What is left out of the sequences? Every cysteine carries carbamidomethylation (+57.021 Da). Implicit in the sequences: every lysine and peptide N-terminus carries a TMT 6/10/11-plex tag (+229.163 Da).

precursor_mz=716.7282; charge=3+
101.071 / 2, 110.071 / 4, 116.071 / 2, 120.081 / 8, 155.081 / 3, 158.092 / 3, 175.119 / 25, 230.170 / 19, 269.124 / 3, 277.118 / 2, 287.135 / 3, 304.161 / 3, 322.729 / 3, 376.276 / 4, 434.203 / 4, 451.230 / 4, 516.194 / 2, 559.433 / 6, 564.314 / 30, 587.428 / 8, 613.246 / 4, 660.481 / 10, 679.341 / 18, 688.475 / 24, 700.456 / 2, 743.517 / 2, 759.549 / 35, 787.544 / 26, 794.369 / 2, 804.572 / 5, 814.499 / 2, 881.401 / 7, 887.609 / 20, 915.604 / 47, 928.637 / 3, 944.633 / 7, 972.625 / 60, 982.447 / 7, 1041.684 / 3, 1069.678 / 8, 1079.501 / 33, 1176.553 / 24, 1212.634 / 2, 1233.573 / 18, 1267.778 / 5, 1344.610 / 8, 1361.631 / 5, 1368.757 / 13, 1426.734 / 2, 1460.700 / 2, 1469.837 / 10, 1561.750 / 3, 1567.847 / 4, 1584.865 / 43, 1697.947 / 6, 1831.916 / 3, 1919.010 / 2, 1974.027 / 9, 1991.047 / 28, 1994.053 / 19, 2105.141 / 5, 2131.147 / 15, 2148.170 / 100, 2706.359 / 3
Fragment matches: 2148.170 = precursor | 972.625 = b(5) | 915.604 = b(4) | 1584.865 = b(11) | 759.549 = a(3) | 1079.501 = y(9) | 564.314 = y(4) | 787.544 = b(3) | 175.119 = y(1) | 1176.553 = y(10) | 688.475 = b(2) | 887.609 = a(4) | 230.170 = tag ion | 1233.573 = y(11) | 679.341 = y(5) | 1469.837 = b(10) | 660.481 = a(2) | 587.428 = b(1) | 1344.610 = y(12)-NH3 | 1069.678 = b(6) | 120.081 = imm(F) | 881.401 = y(7) | 944.633 = a(5) | 982.447 = y(8) | 559.433 = a(1) | 1697.947 = b(12) | 1267.778 = b(8) | 1361.631 = y(12) | 434.203 = y(3)-NH3 | 1567.847 = b(11)-NH3 | 613.246 = internal PPTSDD | 451.230 = y(3) | 155.081 = internal GP | 287.135 = y(2)-NH3 | 1561.750 = y(14) | 304.161 = y(2) | 1041.684 = a(6) | 158.092 = y(1)-NH3 | 101.071 = imm(Q) | 1460.700 = y(13) | 277.118 = internal FE | 794.369 = y(6) | 516.194 = internal PTSDD
Rank 1: KTVQGPPTSDDIFER 99%
Molecular formula: C89[13C]8H156N22[15N]2O30
Calculated monoisotopic mass: 2147.1628 Da
Cleavages seen: 14 of 14
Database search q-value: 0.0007
Observed mass: 2147.163 Da
Order not shown by the fragments: none

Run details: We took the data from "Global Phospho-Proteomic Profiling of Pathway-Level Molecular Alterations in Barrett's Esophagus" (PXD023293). Species sampled: Homo sapiens. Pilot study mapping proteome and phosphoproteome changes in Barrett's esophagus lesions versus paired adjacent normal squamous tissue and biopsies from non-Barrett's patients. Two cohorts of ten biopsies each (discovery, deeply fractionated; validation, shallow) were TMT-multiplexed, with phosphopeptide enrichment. Experimental condition: material: esophageal biopsy; multiplexed: Barrett's esophagus, paired adjacent normal and non-Barrett's control biopsies. Proteolysis: trypsin. Data acquired on Q Exactive HF-X. Where isotope peaks gave a fragment's charge, it was converted to its singly charged m/z.